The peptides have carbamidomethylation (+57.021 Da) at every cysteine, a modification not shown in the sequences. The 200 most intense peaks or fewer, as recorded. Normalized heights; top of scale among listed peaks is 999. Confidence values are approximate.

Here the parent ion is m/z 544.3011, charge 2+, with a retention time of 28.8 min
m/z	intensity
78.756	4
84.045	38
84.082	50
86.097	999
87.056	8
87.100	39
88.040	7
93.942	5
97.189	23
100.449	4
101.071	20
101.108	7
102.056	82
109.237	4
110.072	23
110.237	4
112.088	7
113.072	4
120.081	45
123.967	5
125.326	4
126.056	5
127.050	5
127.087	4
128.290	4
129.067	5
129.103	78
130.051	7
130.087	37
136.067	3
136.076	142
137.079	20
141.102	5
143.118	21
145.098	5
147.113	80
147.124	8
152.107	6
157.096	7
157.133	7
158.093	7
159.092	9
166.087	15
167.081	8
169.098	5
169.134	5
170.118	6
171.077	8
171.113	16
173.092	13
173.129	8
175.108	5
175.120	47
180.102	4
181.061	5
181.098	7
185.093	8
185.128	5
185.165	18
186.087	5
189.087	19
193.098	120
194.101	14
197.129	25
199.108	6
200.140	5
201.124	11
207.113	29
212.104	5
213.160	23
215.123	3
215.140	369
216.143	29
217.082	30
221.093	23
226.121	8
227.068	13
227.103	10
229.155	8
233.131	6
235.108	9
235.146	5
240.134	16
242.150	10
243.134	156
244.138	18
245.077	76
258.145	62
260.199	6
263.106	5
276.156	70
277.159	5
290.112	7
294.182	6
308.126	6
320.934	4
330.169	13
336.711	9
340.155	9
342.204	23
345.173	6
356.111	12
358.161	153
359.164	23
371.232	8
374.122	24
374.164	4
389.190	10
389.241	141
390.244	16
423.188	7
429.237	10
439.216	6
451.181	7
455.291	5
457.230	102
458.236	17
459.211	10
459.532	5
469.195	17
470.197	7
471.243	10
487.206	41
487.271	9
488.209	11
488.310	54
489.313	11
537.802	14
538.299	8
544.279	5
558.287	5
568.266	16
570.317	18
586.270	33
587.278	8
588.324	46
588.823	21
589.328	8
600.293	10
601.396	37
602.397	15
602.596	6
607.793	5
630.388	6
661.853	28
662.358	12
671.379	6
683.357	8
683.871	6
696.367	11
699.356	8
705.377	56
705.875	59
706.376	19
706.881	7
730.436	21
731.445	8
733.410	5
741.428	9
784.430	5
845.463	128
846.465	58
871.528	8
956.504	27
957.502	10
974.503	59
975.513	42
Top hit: LEDELVIEK, weak, 50% or LEDELVLEK, weak, 50%
The I/L forms fit the peaks equally well.
Precursor neutral mass: 1086.588 Da
Peak labels (best match):
147.113 y1
276.156 y2
389.241 y3
488.310 y4
601.396 y5
730.436 y6
845.463 y7
974.503 y8
243.134 b2
358.161 b3
487.206 b4
600.293 b5
699.356 b6
129.103 y1-18
130.087 y1-17
258.145 y2-18
371.232 y3-18
956.504 y8-18
340.155 b3-18
469.195 b4-18
215.140 a2
330.169 a3
459.211 a4
185.165 internal LV-28
213.160 internal LV
217.082 internal ED-28
227.068 internal ED-18
245.077 internal ED
342.204 internal ELV
356.111 internal EDE-18
374.122 internal EDE
455.291 internal ELVI
457.230 internal DELV
84.045 Imm-E-18
84.082 Imm-K-17
86.097 Imm-L/I
88.040 Imm-D
101.108 Imm-K
102.056 Imm-E
87.100 Imm-L/I 13C
216.143 a2 13C
244.138 b2 13C
277.159 y2 13C
359.164 b3 13C
390.244 y3 13C
458.236 internal DELV 13C
470.197 b4-18 13C
488.209 b4 13C
489.313 y4 13C
602.397 y5 13C
731.445 y6 13C
846.465 y7 13C
957.502 y8-18 13C
975.513 y8 13C

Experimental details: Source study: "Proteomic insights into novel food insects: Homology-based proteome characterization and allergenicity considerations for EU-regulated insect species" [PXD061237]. The sample: material: dried whole insect powder. Cleavage enzyme: trypsin. The mass spectrometer was Q Exactive HF.